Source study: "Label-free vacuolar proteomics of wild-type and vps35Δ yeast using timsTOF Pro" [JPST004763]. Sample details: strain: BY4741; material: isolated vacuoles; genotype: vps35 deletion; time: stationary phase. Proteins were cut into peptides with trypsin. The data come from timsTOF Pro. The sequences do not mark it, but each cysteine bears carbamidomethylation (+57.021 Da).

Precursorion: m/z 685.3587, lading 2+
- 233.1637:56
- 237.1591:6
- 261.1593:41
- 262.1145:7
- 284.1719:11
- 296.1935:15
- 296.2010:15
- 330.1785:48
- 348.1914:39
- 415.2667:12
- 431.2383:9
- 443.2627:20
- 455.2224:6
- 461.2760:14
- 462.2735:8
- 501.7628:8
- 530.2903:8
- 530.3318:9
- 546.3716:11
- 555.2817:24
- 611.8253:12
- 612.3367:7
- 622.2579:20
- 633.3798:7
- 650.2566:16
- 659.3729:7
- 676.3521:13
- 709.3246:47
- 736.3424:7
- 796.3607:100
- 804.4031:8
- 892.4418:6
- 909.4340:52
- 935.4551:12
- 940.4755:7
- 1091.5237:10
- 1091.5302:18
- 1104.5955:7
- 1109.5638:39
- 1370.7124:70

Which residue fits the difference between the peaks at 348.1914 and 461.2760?
The gap equals 113.0846 and corresponds to leucine or isoleucine (L/I), which has a residue mass of 113.0841.

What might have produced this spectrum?
FLSLLSYDFHK, 0.99

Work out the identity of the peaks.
{"y2": 284.17, "y3": 431.24, "y5": 709.32, "y6": 796.36, "y7": 909.43, "y7(2+)": 455.22, "y9": 1109.56, "y9(2+)": 555.28, "y10(2+)": 611.83, "b2": 261.16, "b3": 348.19, "b4": 461.28, "b3-H2O": 330.18, "b4-H2O": 443.26, "a2": 233.16, "p-H2O(2+)": 676.35}

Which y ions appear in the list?
y2, y3, y5, y6, y7, y9 and y10.